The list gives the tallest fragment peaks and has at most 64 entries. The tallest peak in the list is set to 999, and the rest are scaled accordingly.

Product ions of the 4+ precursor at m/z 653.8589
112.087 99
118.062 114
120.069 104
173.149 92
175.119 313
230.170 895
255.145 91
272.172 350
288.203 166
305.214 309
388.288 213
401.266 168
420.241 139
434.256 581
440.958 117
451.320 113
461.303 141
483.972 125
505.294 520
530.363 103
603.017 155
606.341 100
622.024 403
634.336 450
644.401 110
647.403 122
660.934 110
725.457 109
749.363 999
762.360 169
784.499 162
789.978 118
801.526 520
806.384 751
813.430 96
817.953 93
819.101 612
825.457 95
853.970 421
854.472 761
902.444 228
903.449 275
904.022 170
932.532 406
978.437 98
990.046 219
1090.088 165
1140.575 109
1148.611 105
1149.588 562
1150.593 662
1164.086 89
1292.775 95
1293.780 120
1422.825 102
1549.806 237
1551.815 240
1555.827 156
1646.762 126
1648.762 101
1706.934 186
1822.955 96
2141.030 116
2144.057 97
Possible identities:
1. [+304.2071]-EAEDGPMEESK[+304.2071]PK[+304.2071]PR (prob. 99%)
Modified residues: a TMTpro tag on the N-terminus, a TMTpro tag on K11 and a TMTpro tag on K13; Error: -1.2 ppm; Share of listed intensity explained: 48%; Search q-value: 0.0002; Protein match: Troponin T, cardiac muscle (TNNT2, P45379); Location: 64-78; Protein's organism: Homo sapiens; Precursor neutral mass: 2611.406 Da; Residues whose order the peaks leave open: P6-M7, S10-K11, P12-K13
Fragment annotation: y1 +R at 175.119 | y2 +P at 272.172 | y4 +PK[+304.2071] at 801.526 | y4++ at 401.266 | y6++ +SK[+304.2071] at 660.934 | y6+++ at 440.958 | y7++ +E at 725.457 | y7+++ at 483.972 | y8++ +E at 789.978 | y10++ +PM at 904.022 | y10+++ at 603.017 | y11++ +G at 932.532 | y11+++ at 622.024 | y12++ +D at 990.046 | y14++ +AE at 1090.088 | b1 +[+304.2071]-E at 434.256 | b2 +A at 505.294 | b3 +E at 634.336 | b4 +D at 749.363 | b5 +G at 806.384 | y2-NH3 at 255.145 | y4-NH3 at 784.499 | a3 at 606.341 | internal-K[+304.2071]P at 530.363 | immonium R-NH3 at 112.087 | cleaved tag at 305.214

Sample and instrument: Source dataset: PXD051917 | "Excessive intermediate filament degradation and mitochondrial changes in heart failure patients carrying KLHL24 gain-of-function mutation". Sample: Homo sapiens. Cardiomyocytes were lysed in SDS, reduced, alkylated, digested with trypsin, labelled with TMTpro, pooled and split into 20 high-pH fractions. FFPE heart tissue was digested label-free. Both were run on nanoLC C18 with Orbitrap Exploris 480 DDA. The peptides result from digestion with trypsin. Spectra from Orbitrap Exploris 480, fragmentation method HCD.